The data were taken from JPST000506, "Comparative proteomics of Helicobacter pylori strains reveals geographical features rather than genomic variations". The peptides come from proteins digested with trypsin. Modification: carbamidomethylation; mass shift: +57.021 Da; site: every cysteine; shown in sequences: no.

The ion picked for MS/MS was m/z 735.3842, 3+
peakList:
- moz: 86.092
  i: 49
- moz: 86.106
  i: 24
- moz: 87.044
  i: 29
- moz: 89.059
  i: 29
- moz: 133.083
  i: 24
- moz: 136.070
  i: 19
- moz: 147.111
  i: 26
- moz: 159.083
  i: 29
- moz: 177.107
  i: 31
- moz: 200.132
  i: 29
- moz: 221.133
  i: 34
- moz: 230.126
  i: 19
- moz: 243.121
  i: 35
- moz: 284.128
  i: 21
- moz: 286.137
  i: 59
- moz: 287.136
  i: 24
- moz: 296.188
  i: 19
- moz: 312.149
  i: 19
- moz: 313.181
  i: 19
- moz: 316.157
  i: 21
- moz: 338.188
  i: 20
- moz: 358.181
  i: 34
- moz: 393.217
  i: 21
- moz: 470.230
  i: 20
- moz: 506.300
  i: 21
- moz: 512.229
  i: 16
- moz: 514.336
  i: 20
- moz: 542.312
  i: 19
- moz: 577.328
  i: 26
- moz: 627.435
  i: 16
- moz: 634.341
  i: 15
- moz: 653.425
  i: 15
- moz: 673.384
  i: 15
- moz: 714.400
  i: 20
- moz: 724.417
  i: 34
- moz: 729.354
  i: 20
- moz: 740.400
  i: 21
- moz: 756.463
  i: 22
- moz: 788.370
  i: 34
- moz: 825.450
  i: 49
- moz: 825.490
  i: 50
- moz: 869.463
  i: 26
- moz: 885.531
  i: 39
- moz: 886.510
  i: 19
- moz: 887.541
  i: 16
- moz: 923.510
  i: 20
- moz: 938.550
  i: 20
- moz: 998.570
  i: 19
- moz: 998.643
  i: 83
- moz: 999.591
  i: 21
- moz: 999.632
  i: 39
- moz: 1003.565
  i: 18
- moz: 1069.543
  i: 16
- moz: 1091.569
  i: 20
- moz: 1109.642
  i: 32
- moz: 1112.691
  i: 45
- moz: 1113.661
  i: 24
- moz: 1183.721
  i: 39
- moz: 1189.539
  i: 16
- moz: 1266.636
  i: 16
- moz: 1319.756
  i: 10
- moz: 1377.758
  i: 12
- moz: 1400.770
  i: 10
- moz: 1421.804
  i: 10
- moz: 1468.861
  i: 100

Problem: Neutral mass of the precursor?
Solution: (m/z − 1.00728) × 3 = 2203.131 Da.

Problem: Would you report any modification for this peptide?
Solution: No, none.

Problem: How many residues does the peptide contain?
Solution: Its length is 20 residues.

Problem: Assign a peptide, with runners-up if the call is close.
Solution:
1. LDSSHTFPPLGNLTFALFAR (confidence 99%)

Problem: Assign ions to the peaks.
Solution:
825.450 y7
724.417 y6
788.370 b7
1109.642 y10
577.328 y5
506.300 y4
316.157 b3
393.217 y3
938.550 y8
1091.569 y10-H2O
312.149 b6-H2O++
1266.636 b12
1319.756 y12

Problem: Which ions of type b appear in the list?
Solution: b3, b7 and b12.

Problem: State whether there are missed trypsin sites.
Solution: None.